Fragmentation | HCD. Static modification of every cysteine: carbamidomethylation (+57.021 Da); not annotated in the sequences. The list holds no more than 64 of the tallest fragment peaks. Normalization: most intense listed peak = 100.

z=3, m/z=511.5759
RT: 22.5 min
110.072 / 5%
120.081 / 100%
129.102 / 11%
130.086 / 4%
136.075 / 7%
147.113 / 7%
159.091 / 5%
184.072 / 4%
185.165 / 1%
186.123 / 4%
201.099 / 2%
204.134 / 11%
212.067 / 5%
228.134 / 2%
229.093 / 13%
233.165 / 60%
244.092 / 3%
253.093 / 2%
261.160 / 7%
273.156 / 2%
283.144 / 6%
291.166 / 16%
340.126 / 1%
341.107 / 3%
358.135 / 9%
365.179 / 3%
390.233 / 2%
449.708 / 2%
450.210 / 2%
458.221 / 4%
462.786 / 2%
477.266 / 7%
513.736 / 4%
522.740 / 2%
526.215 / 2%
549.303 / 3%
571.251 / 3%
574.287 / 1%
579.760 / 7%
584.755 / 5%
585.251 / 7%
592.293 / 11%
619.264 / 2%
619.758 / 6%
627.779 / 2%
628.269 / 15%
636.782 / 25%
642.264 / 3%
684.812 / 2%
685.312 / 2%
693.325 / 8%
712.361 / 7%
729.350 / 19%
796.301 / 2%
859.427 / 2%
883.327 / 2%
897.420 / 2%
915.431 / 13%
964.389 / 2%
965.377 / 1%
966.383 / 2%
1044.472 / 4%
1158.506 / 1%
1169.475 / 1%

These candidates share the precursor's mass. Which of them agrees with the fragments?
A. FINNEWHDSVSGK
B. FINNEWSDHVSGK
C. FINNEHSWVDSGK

Answer A: FINNEWHDSVSGK. Count the b and y ions that match: 17 for A, 15 for B and 12 for C.

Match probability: 99%
Assignments:
- y1, 147.113
- y2, 204.134
- y3, 291.166
- y4, 390.233
- y5, 477.266
- y6, 592.293
- y7, 729.350
- y7^2, 365.179
- y8, 915.431
- y8^2, 458.221
- y9, 1044.472
- y9^2, 522.740
- y10, 1158.506
- y10^2, 579.760
- y11^2, 636.782
- y12^2, 693.325
- b2, 261.160
- y1-H2O, 129.102
- y1-NH3, 130.086
- y2-H2O, 186.123
- y3-H2O, 273.156
- y6-H2O, 574.287
- y8-H2O, 897.420
- y8-NH3^2, 449.708
- y9-H2O^2, 513.736
- y10-NH3^2, 571.251
- y11-H2O^2, 627.779
- y11-NH3^2, 628.269
- a2, 233.165
- int(NN-CO), 201.099
- int(IN), 228.134
- int(NN), 229.093
- int(NE), 244.092
- int(HD), 253.093
- int(HDS), 340.126
- int(NNE), 358.135
- imm(H), 110.072
- imm(F), 120.081
- imm(W), 159.091
- y8-NH3^2 iso1, 450.210